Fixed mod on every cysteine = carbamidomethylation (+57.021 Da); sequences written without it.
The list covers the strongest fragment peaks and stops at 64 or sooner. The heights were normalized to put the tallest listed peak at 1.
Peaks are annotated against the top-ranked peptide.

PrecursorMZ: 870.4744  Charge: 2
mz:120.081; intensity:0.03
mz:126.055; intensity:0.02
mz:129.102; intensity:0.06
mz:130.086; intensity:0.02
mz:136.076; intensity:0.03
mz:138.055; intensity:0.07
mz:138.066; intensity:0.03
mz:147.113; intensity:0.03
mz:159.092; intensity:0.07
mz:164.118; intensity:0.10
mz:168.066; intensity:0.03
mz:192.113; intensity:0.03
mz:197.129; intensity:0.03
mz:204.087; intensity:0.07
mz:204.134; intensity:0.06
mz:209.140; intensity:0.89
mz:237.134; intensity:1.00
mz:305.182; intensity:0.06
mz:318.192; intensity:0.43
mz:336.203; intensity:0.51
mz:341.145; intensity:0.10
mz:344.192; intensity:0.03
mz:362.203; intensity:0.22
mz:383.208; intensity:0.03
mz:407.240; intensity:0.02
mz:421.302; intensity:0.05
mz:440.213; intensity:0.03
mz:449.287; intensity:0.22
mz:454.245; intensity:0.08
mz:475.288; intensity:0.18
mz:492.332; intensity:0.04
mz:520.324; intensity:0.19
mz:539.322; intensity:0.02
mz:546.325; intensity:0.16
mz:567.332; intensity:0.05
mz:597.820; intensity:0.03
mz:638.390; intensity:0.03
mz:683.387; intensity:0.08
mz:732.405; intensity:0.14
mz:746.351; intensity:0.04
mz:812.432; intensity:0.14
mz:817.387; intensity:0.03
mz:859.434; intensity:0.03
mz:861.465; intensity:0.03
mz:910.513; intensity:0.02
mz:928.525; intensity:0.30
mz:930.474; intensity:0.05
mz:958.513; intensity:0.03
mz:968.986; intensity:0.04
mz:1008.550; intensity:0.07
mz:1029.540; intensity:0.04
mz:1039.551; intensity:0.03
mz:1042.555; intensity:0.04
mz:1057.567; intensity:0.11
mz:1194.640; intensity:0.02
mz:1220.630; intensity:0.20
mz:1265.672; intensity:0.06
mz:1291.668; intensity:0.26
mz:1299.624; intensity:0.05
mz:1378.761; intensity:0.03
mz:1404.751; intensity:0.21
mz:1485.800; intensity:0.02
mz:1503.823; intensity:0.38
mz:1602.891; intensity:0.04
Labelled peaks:
m/z 129.102: y1-H2O
m/z 130.086: y1-NH3
m/z 136.076: imm(Y)
m/z 147.113: y1
m/z 159.092: imm(W)
m/z 197.129: PV internal
m/z 204.134: y2
m/z 209.140: a2
m/z 237.134: b2
m/z 305.182: y3
m/z 318.192: b3-H2O
m/z 336.203: b3
m/z 344.192: y4-H2O
m/z 362.203: y4
m/z 383.208: PVW internal
m/z 449.287: b4
m/z 454.245: PVWA internal
m/z 475.288: y5
m/z 492.332: a5
m/z 520.324: b5
m/z 546.325: y6
m/z 567.332: PVWAI internal
m/z 597.820: b10^2
m/z 683.387: b6
m/z 732.405: y7
m/z 812.432: b7
m/z 861.465: parent-H2O^2
m/z 910.513: y9-H2O
m/z 928.525: y9
m/z 1008.550: b9
m/z 1039.551: y10-H2O
m/z 1057.567: y10
m/z 1194.640: b10
m/z 1220.630: y11
m/z 1265.672: b11
m/z 1291.668: y12
m/z 1378.761: b12
m/z 1404.751: y13
m/z 1485.800: y14-H2O
m/z 1503.823: y14
m/z 1602.891: y15
Peptide call: HVVIAYEPVWAIGTGK (confident)
Mods: none; Theoretical neutral mass: 1738.9406 Da; Error: -3.7 ppm; Matched intensity: 87%; Taxon: Psylliodes chrysocephalus; Precursor neutral mass: 1738.934 Da; Order not fixed by the main ion series: P8-V9

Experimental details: The analysed material came from Psylliodes chrysocephalus. Whole bodies of four females pooled, urea/thiourea extraction, chloroform/methanol precipitation, trypsin digestion in RapiGest, C18 StageTip cleanup; nano-LC reversed phase on Q Exactive HF, data-dependent top-10 HCD, label-free quantification in MaxQuant. The sample: material: whole body, adult females (pool of 4). Digest: trypsin. Method used for fragmentation: HCD.